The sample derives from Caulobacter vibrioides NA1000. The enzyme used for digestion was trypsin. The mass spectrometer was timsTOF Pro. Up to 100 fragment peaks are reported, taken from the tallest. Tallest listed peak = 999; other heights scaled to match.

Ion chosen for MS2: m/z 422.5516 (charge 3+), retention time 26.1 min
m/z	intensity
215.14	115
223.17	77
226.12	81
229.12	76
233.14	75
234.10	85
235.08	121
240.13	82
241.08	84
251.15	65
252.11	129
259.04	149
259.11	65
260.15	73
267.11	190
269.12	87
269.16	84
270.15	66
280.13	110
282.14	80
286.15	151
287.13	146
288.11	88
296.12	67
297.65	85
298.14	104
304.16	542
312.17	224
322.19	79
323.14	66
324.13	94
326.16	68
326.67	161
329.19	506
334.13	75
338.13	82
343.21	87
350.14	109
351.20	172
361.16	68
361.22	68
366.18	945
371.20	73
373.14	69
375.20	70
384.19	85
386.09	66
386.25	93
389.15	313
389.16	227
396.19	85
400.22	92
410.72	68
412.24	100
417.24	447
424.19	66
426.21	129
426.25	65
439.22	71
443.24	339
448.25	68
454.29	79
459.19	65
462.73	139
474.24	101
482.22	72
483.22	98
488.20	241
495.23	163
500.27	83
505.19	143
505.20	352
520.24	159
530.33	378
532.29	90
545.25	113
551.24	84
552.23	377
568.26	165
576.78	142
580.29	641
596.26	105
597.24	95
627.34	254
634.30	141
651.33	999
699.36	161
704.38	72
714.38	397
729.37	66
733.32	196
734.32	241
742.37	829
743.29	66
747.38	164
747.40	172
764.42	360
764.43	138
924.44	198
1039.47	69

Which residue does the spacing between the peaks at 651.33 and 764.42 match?
Gap: 113.09 | Match: leucine or isoleucine (L/I) | Residue mass: 113.08

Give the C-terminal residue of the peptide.
R, that is, arginine.

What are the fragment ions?
329.19,y3
443.24,y4
580.29,y5
651.33,y6
326.16,y6++
764.42,y7
924.44,y8
462.73,y8++
1039.47,y9
520.24,y9++
576.78,y10++
312.17,y3-NH3
426.21,y4-NH3
282.14,y5-NH3++
634.30,y6-NH3
747.38,y7-NH3
568.26,y10-NH3++
269.12,NPG internal
389.15,LDC(+57.02) internal
482.22,C(+57.02)LAH internal

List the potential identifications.
LLDC(+57.02)LAHNPGR, 99%

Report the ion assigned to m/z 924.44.
Identity of m/z 924.44: y8 - the last 8 residues (CLAHNPGR), charge 1+.

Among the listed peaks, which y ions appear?
y3, y4, y5, y6, y7, y8, y9 and y10.